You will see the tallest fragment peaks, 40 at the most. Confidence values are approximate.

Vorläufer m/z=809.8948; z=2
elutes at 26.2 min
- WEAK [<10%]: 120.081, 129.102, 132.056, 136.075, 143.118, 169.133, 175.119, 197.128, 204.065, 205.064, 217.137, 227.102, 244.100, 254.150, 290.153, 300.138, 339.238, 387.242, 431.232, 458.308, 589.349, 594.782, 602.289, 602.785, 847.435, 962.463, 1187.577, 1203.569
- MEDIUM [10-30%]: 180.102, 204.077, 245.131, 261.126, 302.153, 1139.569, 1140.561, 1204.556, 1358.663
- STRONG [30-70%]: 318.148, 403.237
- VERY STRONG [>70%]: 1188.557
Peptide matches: {"IM[+15.9949]GIPEDEQ[+0.9840]MGLLR": "highly likely, 95%"}
Calculated mass: 1617.7742 Da
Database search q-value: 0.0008
From protein: Myosin-9 (Myh9, Q8VDD5)
Residues: 328-341
Marked peaks: 175.119 = y1; 197.128 = b2-CH4SO; 205.064 = internal M[+15.9949]G; 227.102 = internal PE; 254.150 = b3-CH4SO; 261.126 = b2; 290.153 = a3; 300.138 = b3-H2O; 302.153 = internal MGL; 318.148 = b3; 403.237 = a4; 431.232 = b4; 458.308 = y4; 589.349 = y5; 594.782 = y10²⁺; 847.435 = y7; 962.463 = y8; 1188.557 = y10; 1358.663 = y12

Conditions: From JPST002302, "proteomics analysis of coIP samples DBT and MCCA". Sampled organism(s): Mus musculus. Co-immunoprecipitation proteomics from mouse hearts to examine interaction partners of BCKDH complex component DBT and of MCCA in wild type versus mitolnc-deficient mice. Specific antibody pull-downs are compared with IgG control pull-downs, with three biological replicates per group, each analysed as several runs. Experimental condition: treatment: IgG control pull-down. Proteolysis was carried out with trypsin. Instrument: Q Exactive, HCD.